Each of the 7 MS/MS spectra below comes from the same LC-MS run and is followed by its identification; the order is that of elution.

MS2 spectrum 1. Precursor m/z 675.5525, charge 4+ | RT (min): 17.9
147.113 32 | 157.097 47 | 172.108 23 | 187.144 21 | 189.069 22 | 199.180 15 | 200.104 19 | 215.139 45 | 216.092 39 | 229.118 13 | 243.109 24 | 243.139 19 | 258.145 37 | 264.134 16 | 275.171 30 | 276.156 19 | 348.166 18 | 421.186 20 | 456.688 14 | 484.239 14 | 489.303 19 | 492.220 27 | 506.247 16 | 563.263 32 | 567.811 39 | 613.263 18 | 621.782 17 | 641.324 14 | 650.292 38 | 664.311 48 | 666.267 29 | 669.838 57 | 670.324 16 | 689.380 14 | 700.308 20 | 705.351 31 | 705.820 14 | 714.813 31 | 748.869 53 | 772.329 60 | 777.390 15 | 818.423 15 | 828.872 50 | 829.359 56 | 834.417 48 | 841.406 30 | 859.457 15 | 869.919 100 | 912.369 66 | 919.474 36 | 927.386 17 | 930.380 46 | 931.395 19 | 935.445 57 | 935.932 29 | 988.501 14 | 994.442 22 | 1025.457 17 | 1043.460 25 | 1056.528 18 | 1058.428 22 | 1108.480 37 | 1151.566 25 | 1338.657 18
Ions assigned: 147.113 is y1, 276.156 is y2, 506.247 is y4, 621.782 is y11 2+, 650.292 is y12 2+, 714.813 is y13 2+, 772.329 is y14 2+, 828.872 is y15 2+, 935.932 is y17 2+, 613.263 is b6, 930.380 is b9, 1043.460 is b10, 258.145 is y2-H2O, 705.820 is y13-H2O 2+, 912.369 is b9-H2O, 456.688 is b9-H2O 2+, 1025.457 is b10-H2O, 927.386 is b18-H2O 2+
Possible peptides:
1) TSHATDSETLLDEGPSDDKGHTEEK [0.90]
Precursor neutral mass: 2698.181 Da
Likely also present: LENC[Carbamidomethyl]GLTAANC[Carbamidomethyl]K [z=2] - 421.186 is y3, 492.220 is y4, 563.263 is y5, 664.311 is y6, 777.390 is y7, 834.417 is y8, 994.442 is y9, 1108.480 is y10

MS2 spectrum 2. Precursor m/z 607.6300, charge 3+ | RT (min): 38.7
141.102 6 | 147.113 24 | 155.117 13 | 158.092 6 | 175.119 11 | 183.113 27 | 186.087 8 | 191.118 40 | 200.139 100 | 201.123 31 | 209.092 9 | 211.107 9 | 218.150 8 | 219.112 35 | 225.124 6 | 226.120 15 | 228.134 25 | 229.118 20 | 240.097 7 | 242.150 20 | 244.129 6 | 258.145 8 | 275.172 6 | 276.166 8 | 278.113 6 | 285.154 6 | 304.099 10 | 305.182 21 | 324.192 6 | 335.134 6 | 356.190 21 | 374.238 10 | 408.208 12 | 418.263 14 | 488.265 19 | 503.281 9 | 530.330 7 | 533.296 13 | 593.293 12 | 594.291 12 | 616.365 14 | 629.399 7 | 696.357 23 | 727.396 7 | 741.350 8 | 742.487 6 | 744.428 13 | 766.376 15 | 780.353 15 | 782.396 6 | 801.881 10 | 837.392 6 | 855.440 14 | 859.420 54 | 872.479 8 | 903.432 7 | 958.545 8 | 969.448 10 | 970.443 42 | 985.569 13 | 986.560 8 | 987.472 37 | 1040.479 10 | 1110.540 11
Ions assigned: 147.113 is y1, 408.208 is y4, 766.376 is y8, 903.432 is y9, 1040.479 is y10, 801.881 is y16 2+, 837.392 is y17 2+, 219.112 is b2, 191.118 is a2
Possible peptides:
1) FAASGSFLHHMAGVSSSK [0.90]
Precursor neutral mass: 1819.868 Da
Likely also present: EVLQQLEVQK [z=2] - 229.118 is b2, 275.172 is y2, 374.238 is y3, 503.281 is y4, 616.365 is y5, 872.479 is y7, 985.569 is y8

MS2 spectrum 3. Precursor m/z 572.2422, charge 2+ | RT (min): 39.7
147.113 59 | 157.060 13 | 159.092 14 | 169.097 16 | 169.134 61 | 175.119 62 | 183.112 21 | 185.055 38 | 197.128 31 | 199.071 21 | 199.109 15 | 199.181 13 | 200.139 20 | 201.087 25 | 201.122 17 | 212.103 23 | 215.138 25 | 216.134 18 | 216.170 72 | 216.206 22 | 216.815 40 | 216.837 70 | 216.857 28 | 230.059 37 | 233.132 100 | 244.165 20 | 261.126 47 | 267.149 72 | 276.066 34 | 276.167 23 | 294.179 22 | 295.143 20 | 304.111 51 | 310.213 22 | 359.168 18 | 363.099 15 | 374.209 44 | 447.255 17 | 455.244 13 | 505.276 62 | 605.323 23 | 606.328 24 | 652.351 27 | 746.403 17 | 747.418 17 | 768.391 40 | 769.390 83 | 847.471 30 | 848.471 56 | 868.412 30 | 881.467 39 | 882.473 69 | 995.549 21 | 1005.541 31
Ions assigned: 147.113 is y1, 294.179 is y2, 505.276 is y4, 652.351 is y5, 868.412 is y7, 276.066 is b2, 363.099 is b3
Possible peptides:
1) C[Carbamidomethyl]DSEFPNFK [0.90]
Precursor neutral mass: 1142.470 Da

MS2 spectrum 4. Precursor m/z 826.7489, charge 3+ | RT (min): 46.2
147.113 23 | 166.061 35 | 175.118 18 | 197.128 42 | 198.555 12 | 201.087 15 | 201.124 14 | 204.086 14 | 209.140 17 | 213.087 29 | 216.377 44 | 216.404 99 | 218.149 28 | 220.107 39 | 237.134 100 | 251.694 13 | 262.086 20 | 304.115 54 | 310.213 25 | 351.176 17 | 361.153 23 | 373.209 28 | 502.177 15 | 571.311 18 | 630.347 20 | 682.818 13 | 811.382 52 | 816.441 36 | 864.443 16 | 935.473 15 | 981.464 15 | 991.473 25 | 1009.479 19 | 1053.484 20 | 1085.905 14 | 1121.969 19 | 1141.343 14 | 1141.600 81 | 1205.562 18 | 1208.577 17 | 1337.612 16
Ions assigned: 147.113 is y1, 373.209 is y3, 630.347 is y5, 816.441 is y7, 1141.600 is y10, 571.311 is y10 2+, 197.128 is b2, 310.213 is b3, 811.382 is b8, 1009.479 is b10, 1208.577 is b12, 1337.612 is b13, 991.473 is b10-H2O, 502.177 is internal-PSSDD
Possible peptides:
1) VPLPSSDDPTQAEPDISVEKPEK [0.90]
Precursor neutral mass: 2477.225 Da

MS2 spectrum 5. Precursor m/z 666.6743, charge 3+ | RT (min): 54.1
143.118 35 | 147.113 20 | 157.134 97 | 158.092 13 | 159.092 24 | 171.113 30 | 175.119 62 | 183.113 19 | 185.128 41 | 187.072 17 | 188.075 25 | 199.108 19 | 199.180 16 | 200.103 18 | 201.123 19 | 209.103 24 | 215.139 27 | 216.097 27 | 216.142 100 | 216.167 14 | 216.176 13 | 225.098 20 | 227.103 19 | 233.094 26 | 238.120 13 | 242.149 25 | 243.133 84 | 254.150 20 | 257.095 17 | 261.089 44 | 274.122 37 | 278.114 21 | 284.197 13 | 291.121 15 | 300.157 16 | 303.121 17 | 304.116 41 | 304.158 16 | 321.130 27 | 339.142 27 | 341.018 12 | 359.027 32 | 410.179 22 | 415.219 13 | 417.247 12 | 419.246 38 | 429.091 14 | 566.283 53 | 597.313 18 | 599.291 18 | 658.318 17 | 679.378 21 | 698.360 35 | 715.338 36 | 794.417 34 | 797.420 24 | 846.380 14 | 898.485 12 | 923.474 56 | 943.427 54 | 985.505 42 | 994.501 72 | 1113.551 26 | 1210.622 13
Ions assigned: 175.119 is y1, 304.158 is y2, 597.313 is y5, 698.360 is y6, 797.420 is y7, 898.485 is y8, 985.505 is y9, 1113.551 is y10, 274.122 is b2, 715.338 is b6, 158.092 is y1-NH3
Possible peptides:
1) LC[Carbamidomethyl]AQLEGLQSTVTGHVER [0.99]
Precursor neutral mass: 1997.001 Da

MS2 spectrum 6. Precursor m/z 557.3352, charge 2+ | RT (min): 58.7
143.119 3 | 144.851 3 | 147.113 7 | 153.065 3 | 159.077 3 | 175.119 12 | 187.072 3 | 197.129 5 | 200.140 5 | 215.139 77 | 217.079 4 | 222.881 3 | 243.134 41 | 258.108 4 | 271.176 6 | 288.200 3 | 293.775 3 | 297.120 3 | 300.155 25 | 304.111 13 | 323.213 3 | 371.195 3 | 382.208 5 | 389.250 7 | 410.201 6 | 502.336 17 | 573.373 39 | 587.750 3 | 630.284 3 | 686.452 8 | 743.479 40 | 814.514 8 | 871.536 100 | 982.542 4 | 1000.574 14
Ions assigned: 175.119 is y1, 288.200 is y2, 389.250 is y3, 502.336 is y4, 573.373 is y5, 686.452 is y6, 743.479 is y7, 814.514 is y8, 871.536 is y9, 1000.574 is y10, 243.134 is b2, 300.155 is b3, 371.195 is b4, 271.176 is y2-NH3, 410.201 is b5-H2O, 215.139 is a2, 159.077 is internal-EG-CO, 187.072 is internal-EG, 258.108 is internal-EGA
Possible peptides:
1) LEGAGLALTLR [0.99]
Precursor neutral mass: 1112.656 Da

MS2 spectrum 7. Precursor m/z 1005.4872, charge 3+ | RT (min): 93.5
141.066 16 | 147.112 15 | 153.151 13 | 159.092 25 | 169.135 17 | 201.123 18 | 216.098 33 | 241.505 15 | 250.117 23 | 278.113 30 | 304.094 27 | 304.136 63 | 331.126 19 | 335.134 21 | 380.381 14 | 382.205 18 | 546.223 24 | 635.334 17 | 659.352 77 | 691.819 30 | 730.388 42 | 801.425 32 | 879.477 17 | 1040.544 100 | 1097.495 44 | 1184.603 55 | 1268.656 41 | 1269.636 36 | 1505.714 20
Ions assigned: 147.112 is y1, 659.352 is y7, 730.388 is y8, 801.425 is y9, 1040.544 is y12, 1184.603 is y14, 216.098 is b2, 546.223 is b5, 201.123 is internal-LS, 331.126 is internal-SQD, 382.205 is internal-PAAAA
Possible peptides:
1) SQSQDPFADLGDLSAGLQGSPAAAAPGGFGPK [0.90]
Precursor neutral mass: 3013.440 Da

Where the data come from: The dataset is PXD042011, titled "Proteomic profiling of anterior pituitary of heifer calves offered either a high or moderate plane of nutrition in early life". Sample source (organism): Bos taurus. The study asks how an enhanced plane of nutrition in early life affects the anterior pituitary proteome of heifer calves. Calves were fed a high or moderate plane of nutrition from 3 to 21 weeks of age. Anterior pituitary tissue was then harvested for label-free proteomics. Proteins were proteolysed with trypsin. Spectra were acquired by HCD fragmentation; the instrument was Q Exactive HF.